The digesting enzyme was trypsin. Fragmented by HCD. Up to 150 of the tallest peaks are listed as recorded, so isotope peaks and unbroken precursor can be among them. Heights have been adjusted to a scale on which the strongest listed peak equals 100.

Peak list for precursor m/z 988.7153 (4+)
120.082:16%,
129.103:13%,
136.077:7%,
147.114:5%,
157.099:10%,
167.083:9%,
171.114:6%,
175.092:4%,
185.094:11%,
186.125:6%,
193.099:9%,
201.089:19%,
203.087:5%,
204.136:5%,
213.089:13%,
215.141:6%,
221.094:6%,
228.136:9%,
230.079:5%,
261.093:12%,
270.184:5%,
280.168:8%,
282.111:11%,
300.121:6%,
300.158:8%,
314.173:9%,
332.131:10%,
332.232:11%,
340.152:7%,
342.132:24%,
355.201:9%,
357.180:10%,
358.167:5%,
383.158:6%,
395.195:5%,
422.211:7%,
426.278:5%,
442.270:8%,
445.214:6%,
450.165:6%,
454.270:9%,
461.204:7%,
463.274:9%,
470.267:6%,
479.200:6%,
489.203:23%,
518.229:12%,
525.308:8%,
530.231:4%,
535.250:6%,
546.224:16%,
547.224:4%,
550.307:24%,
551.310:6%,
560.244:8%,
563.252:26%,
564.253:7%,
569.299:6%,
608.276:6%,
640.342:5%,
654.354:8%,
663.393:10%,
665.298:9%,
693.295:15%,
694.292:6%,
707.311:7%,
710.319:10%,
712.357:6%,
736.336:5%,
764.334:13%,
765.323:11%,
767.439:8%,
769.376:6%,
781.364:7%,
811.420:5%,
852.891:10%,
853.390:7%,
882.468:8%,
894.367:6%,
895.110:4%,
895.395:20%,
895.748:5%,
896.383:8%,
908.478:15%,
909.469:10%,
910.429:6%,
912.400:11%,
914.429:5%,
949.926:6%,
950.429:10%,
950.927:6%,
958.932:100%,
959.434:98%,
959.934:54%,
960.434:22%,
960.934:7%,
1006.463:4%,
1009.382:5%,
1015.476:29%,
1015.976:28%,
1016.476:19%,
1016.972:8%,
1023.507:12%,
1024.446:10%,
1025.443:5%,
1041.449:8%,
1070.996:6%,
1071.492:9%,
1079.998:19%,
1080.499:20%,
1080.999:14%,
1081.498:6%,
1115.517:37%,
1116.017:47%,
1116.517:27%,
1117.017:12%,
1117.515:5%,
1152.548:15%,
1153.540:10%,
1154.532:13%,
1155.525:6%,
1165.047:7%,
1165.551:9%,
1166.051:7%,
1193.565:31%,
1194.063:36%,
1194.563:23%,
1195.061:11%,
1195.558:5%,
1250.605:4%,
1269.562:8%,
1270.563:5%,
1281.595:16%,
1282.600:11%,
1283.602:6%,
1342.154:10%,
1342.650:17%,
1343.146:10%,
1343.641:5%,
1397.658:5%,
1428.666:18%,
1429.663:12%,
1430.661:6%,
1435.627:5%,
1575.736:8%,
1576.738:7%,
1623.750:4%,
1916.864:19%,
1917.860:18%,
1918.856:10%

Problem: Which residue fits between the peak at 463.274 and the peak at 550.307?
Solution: It works out to 87.033, which fits serine (S) (residue mass 87.032).

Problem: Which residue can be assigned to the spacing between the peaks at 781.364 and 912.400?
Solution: A gap of 131.036 fits methionine (M), residue mass 131.040.

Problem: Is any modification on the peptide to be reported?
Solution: No reportable modification.

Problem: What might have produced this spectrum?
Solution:
1. GYDNLFAMEIDPSLGVAELPDEFFEEDNMLSMGKK - high, 98%

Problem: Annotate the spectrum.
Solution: immonium F = 120.082 | y1-H2O = 129.103 | immonium Y = 136.077 | y1 = 147.114 | int. GV = 157.099 | int. PS-H2O = 167.083 | int. LG = 171.114 | int. PS = 185.094 | int. GK = 186.125 | a2 = 193.099 | int. AE = 201.089 | b2-H2O = 203.087 | int. DP = 213.089 | b2 = 221.094 | int. NL = 228.136 | int. DN = 230.079 | int. ME = 261.093 | int. LGV = 270.184 | int. DPS-H2O = 282.111 | int. DPS = 300.121 | int. VAE = 300.158 | int. AEL = 314.173 | int. AME = 332.131 | y3 = 332.232 | int. EID-H2O = 340.152 | int. PDE = 342.132 | int. PSLG = 355.201 | int. GVAE = 357.180 | int. EID = 358.167 | int. AMEI = 445.214 | b4 = 450.165 | int. PSLGV = 454.270 | y4 = 463.274 | int. FAME = 479.200 | int. MEID = 489.203 | int. PSLGVA = 525.308 | b5-NH3 = 546.224 | b5-NH3 isotope = 547.224 | y5 = 550.307 | y5 isotope = 551.310 | b5 = 563.252 | b5 isotope = 564.253 | y6 = 663.393 | b6-NH3 = 693.295 | b6-NH3 isotope = 694.292 | b6 = 710.319 | b7-NH3 = 764.334 | b7 = 781.364 | y14 2+ = 852.891 | y14 2+ isotope = 853.390 | y24 3+ = 895.110 | y8 = 908.478 | b8 = 912.400 | y16-H2O 2+ = 949.926 | y16-NH3 2+ = 950.429 | y16-NH3 2+ isotope = 950.927 | y16 2+ = 958.932 | y16 2+ isotope = 959.434 | y16 2+ 2nd isotope = 959.934 | y16 2+ 3rd isotope = 960.434 | y17 2+ = 1015.476 | y17 2+ isotope = 1015.976 | y17 2+ 2nd isotope = 1016.476 | y17 2+ 3rd isotope = 1016.972 | y9 = 1023.507 | b9 = 1041.449 | y18-H2O 2+ = 1070.996 | y18-NH3 2+ = 1071.492 | y18 2+ = 1079.998 | y18 2+ isotope = 1080.499 | y18 2+ 2nd isotope = 1080.999 | y18 2+ 3rd isotope = 1081.498 | y19 2+ = 1115.517 | y19 2+ isotope = 1116.017 | y19 2+ 2nd isotope = 1116.517 | y19 2+ 3rd isotope = 1117.017 | y10 = 1152.548 | b10 = 1154.532 | y20 2+ = 1165.047 | y20 2+ isotope = 1165.551 | y20 2+ 2nd isotope = 1166.051 | y21 2+ = 1193.565 | y21 2+ isotope = 1194.063 | y21 2+ 2nd isotope = 1194.563 | y21 2+ 3rd isotope = 1195.061 | b11 = 1269.562 | b11 isotope = 1270.563 | y11 = 1281.595 | y11 isotope = 1282.600 | y11 2nd isotope = 1283.602 | y24 2+ = 1342.154 | y24 2+ isotope = 1342.650 | y24 2+ 2nd isotope = 1343.146 | y24 2+ 3rd isotope = 1343.641 | y12 = 1428.666 | y12 isotope = 1429.663 | y12 2nd isotope = 1430.661 | b13-H2O = 1435.627 | y13 = 1575.736 | y13 isotope = 1576.738 | b15 = 1623.750 | y16 = 1916.864 | y16 isotope = 1917.860 | y16 2nd isotope = 1918.856

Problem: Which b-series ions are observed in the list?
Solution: b2, b4, b5, b6, b7, b8, b9, b10, b11 and b15.

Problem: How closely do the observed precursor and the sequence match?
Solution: Calculated m/z: 988.7058; error: +9.6 ppm.